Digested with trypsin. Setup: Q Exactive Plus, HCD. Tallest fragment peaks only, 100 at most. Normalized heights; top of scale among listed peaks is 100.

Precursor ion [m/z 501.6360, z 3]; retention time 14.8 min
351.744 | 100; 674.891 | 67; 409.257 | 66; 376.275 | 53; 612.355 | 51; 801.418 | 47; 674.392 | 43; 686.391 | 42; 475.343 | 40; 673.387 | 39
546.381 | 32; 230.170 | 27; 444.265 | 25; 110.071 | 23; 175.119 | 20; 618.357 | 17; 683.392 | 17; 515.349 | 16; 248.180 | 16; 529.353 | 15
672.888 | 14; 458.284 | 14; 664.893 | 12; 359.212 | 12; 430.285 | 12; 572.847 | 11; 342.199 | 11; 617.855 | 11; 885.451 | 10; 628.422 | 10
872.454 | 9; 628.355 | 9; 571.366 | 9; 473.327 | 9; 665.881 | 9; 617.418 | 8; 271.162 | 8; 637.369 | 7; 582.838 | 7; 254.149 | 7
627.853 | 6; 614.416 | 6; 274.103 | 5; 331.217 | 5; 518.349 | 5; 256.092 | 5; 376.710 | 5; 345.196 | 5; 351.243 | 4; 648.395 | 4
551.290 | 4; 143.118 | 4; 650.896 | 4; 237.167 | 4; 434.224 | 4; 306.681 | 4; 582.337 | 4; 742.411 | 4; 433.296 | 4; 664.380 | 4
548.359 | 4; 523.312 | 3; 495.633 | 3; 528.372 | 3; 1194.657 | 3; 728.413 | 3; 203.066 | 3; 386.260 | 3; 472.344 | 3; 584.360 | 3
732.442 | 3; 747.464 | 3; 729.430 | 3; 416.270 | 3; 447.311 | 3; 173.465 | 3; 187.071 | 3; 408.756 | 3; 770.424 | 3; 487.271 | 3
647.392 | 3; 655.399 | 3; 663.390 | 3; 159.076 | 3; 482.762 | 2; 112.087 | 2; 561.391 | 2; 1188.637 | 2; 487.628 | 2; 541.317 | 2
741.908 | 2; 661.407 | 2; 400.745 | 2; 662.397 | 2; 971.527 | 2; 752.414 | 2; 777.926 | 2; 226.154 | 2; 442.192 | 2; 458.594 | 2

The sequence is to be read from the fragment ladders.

The precursor appears at m/z 501.6360 with charge 3+; its neutral mass is 1501.886 Da.

Reading from the N-terminal end, the b series starts at a proton (1.007):
b1 359.212: +358.205 = E with the terminal +229.16
b2 458.284: +99.072 = V
b3 571.366: +113.082 = L/I
b4 686.391: +115.025 = D
b5 801.418: +115.027 = D
b6 872.454: +71.036 = A
b7 971.527: +99.073 = V
Gap between the last b ion and the whole peptide (MH+, less water): 513.36 = a gap consistent with K(+229.16) + R

Sequence with mass gaps: [+229.1629]-EVLDDAV{513.36}. Leu and Ile weigh the same, so both are written L.

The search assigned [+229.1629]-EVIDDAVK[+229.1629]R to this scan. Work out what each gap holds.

K[+229.1629]R accounts for the 513.36 gap (calc. 513.359).
The whole peptide comes to 1501.887 Da, against 1501.886 measured.

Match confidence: 0.99
Explained peaks: 112.087 = imm(R-NH3), 175.119 = y1, 230.170 = cleaved tag, 331.217 = a1, 351.744 = y4++, 359.212 = b1, 400.745 = y5-NH3++, 409.257 = y5++, 430.285 = a2, 458.284 = b2, 495.633 = parent-H2O+++, 515.349 = y2-NH3, 523.312 = y7++, 528.372 = internal AVK[+229.1629], 571.366 = b3, 572.847 = y8++, 614.416 = y3-NH3, 664.893 = b8++, 686.391 = b4, 801.418 = b5, 872.454 = b6, 971.527 = b7
Further peaks fit a co-eluting peptide: [+229.1629]-DVPAASDAAVK[+229.1629], charge 3, m/z 501.29; its peaks: 376.275 = y1, 444.265 = b2, 475.343 = y2, 541.317 = b3, 546.381 = y3, 612.355 = b4, 617.418 = y4, 683.392 = b5, 732.442 = y5, 770.424 = b6, 885.451 = b7